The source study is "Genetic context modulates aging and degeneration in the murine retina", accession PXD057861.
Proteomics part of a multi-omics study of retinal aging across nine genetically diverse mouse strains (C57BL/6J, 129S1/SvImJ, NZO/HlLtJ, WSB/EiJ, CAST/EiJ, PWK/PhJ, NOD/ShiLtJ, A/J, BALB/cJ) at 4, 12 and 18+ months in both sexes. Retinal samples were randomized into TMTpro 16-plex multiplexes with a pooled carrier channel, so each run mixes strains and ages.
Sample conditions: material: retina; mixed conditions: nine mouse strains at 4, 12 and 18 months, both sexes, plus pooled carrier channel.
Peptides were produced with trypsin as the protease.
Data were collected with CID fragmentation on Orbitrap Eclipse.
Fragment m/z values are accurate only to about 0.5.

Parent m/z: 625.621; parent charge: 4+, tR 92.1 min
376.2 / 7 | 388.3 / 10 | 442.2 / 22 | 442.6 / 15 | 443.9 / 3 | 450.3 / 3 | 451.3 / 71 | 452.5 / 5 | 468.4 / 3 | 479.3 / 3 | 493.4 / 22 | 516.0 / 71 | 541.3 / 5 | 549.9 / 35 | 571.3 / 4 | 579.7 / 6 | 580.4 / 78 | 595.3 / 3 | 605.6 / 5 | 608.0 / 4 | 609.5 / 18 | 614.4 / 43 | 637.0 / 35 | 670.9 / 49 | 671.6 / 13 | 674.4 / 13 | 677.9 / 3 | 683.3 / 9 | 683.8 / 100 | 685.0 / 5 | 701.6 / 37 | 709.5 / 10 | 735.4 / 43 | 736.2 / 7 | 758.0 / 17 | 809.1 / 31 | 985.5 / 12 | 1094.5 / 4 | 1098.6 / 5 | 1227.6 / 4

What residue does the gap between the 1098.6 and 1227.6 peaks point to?
gap=129.0; residue=glutamate (E); residue mass=129.0

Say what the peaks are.
  376.2 b1
  442.6 y2++
  451.3 y1
  452.5 y1 iso1
  493.4 b7++
  516.0 y3++
  549.9 b8++
  580.4 y4++
  605.6 b9-H2O++
  609.5 y10+++
  614.4 b9++
  637.0 y5++
  670.9 b10++
  674.4 b4
  701.6 y6++
  735.4 b11++
  758.0 y7++
  809.1 b12++
  985.5 b7
  1098.6 b8
  1227.6 b9

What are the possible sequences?
(+304.21)-APNSPDVLEIEFK(+304.21)K(+304.21) - confident, 99%

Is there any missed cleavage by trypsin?
1, located after K13.